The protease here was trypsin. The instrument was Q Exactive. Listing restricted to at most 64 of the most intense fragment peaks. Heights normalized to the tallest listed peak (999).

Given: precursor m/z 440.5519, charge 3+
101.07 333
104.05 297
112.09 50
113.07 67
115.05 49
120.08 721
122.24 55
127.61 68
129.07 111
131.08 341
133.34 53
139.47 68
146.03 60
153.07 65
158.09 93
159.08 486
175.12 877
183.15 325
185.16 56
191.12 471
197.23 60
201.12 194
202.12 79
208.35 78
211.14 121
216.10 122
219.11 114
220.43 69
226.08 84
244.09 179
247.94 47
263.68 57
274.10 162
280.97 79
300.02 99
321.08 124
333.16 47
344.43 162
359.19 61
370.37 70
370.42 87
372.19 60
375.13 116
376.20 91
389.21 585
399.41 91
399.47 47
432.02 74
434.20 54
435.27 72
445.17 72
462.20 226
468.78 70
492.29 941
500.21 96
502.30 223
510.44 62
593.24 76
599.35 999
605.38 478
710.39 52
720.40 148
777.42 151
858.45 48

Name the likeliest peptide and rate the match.
1. AFNEMQPIVDR: 0.99

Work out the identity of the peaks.
imm(Q)	101.07
imm(M)	104.05
imm(R-NH3)	112.09
imm(F)	120.08
y1-NH3	158.09
y1	175.12
int(PI-CO)	183.15
a2	191.12
int(PI)	211.14
int(NE-CO)	216.10
b2	219.11
int(NE-H2O)	226.08
int(NE)	244.09
b3	333.16
y3-NH3	372.19
int(NEM)	375.13
y3	389.21
a4	434.20
b4-NH3	445.17
b4	462.20
y4	502.30
b5	593.24
y5	599.35
y6-NH3	710.39
y7	858.45
Likely also present: TGDIGLFR [z=2] - b2 159.08, b3 274.10, y3 435.27, y4 492.29, y5 605.38, y6 720.40, y7 777.42